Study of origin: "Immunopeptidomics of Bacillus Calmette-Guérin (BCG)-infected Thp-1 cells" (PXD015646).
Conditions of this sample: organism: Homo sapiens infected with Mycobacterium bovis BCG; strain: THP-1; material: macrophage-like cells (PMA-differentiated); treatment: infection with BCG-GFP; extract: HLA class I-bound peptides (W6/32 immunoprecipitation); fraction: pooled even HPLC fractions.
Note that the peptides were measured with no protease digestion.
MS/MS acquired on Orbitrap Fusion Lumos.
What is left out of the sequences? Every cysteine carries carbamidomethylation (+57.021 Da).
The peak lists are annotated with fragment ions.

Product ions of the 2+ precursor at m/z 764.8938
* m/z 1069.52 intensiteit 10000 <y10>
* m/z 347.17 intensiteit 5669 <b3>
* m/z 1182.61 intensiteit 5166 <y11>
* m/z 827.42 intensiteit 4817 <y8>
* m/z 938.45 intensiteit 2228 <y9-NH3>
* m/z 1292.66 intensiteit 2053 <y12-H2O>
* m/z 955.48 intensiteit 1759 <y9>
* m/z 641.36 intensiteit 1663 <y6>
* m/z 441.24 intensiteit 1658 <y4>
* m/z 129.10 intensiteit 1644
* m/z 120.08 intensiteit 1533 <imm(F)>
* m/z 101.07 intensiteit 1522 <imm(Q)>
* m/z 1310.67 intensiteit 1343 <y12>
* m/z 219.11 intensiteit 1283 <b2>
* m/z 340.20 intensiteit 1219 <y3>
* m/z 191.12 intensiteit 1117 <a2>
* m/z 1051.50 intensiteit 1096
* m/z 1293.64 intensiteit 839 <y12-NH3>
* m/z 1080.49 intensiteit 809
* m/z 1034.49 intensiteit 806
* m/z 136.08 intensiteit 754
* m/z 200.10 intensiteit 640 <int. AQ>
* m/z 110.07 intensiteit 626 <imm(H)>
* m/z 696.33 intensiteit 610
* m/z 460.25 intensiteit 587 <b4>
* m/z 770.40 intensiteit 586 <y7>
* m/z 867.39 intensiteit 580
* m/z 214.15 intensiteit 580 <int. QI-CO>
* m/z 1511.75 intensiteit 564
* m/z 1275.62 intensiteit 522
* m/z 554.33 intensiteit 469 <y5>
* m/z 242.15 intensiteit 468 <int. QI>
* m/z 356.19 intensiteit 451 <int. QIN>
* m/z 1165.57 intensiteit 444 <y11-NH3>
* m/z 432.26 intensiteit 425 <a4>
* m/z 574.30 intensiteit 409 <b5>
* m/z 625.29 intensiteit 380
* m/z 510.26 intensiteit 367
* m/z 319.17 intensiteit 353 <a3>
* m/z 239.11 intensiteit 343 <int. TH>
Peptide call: FAQINQGESITHAL (99%)
PTMs: none; Chemical formula: C67H105N19O22; Calculated mass: 1527.7682 Da; Precursor error: +3.2 ppm; Explained intensity: 86%; Backbone bonds with an ion: 10 of 13; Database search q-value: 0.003; Protein match: Adenylyl cyclase-associated protein 1 (CAP1, Q01518); Location: 258-271; Precursor neutral mass: 1527.773 Da; Order taken from the database: F1-A2, H12-L14